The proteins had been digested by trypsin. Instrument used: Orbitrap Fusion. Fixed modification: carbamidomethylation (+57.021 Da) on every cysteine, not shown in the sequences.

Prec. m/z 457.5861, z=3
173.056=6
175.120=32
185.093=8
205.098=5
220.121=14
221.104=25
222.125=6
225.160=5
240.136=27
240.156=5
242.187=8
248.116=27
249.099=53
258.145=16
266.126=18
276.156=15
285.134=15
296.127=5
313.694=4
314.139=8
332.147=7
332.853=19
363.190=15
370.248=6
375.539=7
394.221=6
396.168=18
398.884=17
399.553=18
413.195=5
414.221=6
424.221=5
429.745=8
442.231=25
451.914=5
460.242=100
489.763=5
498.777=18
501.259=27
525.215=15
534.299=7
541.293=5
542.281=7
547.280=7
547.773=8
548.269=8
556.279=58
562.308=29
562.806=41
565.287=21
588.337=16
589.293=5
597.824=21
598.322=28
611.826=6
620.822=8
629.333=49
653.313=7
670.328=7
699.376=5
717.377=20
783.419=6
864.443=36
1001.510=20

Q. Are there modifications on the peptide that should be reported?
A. Nope.

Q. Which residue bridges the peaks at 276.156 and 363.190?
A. The match is serine (S): gap 87.034, residue mass 87.032.

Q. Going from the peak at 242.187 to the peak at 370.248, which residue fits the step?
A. For a gap of 128.061, the match is glutamine (Q), with residue mass 128.059.

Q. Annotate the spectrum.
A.
m/z 276.16: y2 +EK
m/z 363.19: y3 +S
m/z 460.24: y4 +P
m/z 588.34: y5 +K
m/z 717.38: y6 +E
m/z 864.44: y7 +F
m/z 1001.51: y8 +H
m/z 501.26: y8^2
m/z 565.29: y9^2 +Q
m/z 629.33: y10^2 +K
m/z 242.19: b2 +LK
m/z 370.25: b3 +Q
m/z 783.42: b6 +HFE
m/z 258.15: y2-H2O
m/z 442.23: y4-H2O
m/z 699.38: y6-H2O
m/z 424.22: y7-NH3^2
m/z 556.28: y9-H2O^2
m/z 620.82: y10-NH3^2
m/z 225.16: b2-NH3
m/z 451.91: parent-NH3^3
m/z 185.09: internal-PS
m/z 266.13: internal-QH
m/z 285.13: internal-HF
m/z 394.22: internal-KQH
m/z 413.20: internal-QHF
m/z 541.29: internal-KQHF

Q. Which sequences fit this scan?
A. {"LKQHFEKPSEK": 0.99}